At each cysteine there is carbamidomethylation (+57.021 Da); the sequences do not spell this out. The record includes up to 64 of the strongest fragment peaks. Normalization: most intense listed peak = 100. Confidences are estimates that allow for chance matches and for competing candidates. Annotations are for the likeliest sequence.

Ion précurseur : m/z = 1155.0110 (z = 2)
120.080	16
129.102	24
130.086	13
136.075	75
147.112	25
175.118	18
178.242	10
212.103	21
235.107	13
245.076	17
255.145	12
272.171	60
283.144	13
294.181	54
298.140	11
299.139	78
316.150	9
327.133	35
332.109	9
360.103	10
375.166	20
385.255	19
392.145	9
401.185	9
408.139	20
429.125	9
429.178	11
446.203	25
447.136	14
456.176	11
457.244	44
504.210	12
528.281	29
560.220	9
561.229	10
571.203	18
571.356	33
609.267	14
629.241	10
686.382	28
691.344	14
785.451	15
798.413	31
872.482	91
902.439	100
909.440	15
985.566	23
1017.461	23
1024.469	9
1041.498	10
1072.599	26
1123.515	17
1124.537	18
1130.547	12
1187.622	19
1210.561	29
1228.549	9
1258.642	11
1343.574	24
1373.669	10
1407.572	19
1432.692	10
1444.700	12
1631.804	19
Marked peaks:
120.080	F immonium
129.102	y1-H2O
130.086	y1-NH3
136.075	Y immonium
147.112	y1
212.103	int(PN)
235.107	int(YA)
245.076	int(ED)
294.181	y2
299.139	a2
327.133	b2
375.166	int(PNY)
392.145	int(EDF)
408.139	int(YED)
446.203	int(PNYA)
456.176	b3
457.244	y3
528.281	y4
571.203	b4
609.267	int(PNYAY)
691.344	y5
902.439	y7
1017.461	y8
1130.547	y9
1228.549	b10-CH4SO
1258.642	y10
1343.574	b11-CH4SO
1373.669	y11
1407.572	b11
1444.700	y12
Match: YYEDFM[Oxidation]ADKLDPNYAYFK
Certainty: 99%
Elemental formula: C109H145N21O33S
Precursor error: +1.7 ppm

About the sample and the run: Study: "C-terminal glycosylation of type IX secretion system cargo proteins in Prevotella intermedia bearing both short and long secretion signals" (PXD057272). The sample was obtained from Prevotella intermedia ATCC 25611 = DSM 20706. Proteins were digested with trypsin. These spectra were measured on Orbitrap Fusion Lumos.